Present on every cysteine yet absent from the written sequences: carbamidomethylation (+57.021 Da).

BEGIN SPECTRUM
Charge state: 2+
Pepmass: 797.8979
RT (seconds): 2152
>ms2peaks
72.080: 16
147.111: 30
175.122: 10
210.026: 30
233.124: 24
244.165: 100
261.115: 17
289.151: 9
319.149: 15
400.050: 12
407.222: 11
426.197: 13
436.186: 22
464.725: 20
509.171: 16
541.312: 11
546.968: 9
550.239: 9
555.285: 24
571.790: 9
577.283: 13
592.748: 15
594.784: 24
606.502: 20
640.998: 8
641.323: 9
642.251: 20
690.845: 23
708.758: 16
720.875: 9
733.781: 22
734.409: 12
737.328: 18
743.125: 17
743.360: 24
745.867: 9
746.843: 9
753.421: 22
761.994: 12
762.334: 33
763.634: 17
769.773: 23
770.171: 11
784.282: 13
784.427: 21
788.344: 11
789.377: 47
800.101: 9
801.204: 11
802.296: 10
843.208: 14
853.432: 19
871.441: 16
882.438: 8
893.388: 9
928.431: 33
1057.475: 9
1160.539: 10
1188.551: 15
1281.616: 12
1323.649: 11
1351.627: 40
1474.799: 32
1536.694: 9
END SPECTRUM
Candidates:
1. RVEVGSDQGPYYPK, 99%
Modified residues: none; Chemical formula: C71H107N19O23; Theoretical neutral mass: 1593.7787 Da; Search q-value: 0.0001; Neutral mass: 1593.781 Da; Residues the ladder does not order: R1-G5, S6-D7, P10-Y11
Marked peaks: imm(V) = 72.080, y(1) = 147.111, y(2) = 244.165, y(3) = 407.222, b(9)^2 = 464.725, b(5) = 541.312, b(11)^2 = 594.784, b(7) = 743.360, parent-NH3^2 = 789.377, b(8)-H2O = 853.432, b(8) = 871.441, b(9) = 928.431, b(11) = 1188.551, b(12) = 1351.627

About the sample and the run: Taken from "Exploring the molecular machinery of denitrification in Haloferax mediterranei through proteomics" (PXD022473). The sample analysed here came from Haloferax mediterranei ATCC 33500. Protein cleavage by trypsin. Fragmentation mode: CID.